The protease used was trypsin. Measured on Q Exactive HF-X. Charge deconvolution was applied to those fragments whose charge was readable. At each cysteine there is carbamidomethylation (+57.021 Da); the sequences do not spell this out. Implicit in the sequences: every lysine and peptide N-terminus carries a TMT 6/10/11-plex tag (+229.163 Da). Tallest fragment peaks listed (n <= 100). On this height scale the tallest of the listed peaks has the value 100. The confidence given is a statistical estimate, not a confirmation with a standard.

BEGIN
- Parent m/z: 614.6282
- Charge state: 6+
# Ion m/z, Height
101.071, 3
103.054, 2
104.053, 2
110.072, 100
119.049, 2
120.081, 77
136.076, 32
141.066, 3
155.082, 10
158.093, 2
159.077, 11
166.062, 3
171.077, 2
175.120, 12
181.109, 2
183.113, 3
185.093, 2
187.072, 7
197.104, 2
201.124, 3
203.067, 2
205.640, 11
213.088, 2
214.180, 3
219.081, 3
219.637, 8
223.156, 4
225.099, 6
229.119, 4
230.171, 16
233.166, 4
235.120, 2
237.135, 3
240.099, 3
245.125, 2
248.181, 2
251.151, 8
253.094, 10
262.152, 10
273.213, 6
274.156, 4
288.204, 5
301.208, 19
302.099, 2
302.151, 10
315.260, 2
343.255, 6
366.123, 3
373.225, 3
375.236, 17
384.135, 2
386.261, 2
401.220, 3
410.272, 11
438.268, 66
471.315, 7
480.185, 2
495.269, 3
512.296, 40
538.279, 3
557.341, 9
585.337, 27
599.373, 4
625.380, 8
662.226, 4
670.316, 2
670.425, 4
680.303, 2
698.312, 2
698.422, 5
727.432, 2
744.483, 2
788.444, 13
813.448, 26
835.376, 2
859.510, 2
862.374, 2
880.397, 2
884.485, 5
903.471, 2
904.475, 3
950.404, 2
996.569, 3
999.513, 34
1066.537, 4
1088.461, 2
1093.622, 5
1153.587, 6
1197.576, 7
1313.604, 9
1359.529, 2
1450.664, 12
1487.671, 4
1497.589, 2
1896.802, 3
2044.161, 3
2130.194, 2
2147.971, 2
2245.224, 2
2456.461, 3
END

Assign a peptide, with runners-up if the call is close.
AHFLDADPGFVHSDGTISHHDMYDYLHLSR
Posterior probability: 99%

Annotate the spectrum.
m/z 104.053: Imm-M
m/z 110.072: Imm-H
m/z 120.081: Imm-F
m/z 136.076: Imm-Y
m/z 141.066: internal GT-H2O
m/z 155.082: internal PG
m/z 158.093: y_1-NH3
m/z 159.077: internal GT
m/z 175.120: y_1
m/z 183.113: internal IS-H2O
m/z 185.093: internal DP-CO
m/z 187.072: internal DA
m/z 197.104: internal HS-CO
m/z 201.124: internal IS
m/z 203.067: internal SD
m/z 213.088: internal DP
m/z 219.637: b_2++
m/z 223.156: internal LH-CO
m/z 225.099: internal HS
m/z 229.119: internal LD
m/z 230.171: whole tag
m/z 237.135: internal VH
m/z 245.125: y_2-NH3
m/z 251.151: internal LH
m/z 253.094: internal HD
m/z 262.152: y_2
m/z 273.213: a_1
m/z 301.208: b_1
m/z 302.099: internal DAD
m/z 302.151: internal PGF
m/z 375.236: y_3
m/z 384.135: internal HDM
m/z 401.220: internal PGFV
m/z 410.272: a_2
m/z 438.268: b_2
m/z 495.269: y_4-NH3
m/z 512.296: y_4
m/z 538.279: internal PGFVH
m/z 557.341: a_3
m/z 585.337: b_3
m/z 625.380: y_5
m/z 670.425: a_4
m/z 698.422: b_4
m/z 788.444: y_6
m/z 813.448: b_5
m/z 884.485: b_6
m/z 903.471: y_7
m/z 999.513: b_7
m/z 1066.537: y_8
m/z 1153.587: b_9
m/z 1197.576: y_9

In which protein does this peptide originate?
Platelet-activating factor acetylhydrolase IB subunit alpha1 (PAFAH1B3, Q15102), residues 169 to 198.

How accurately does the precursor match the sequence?
We calculate m/z 614.6283, so the error is -0.2 ppm.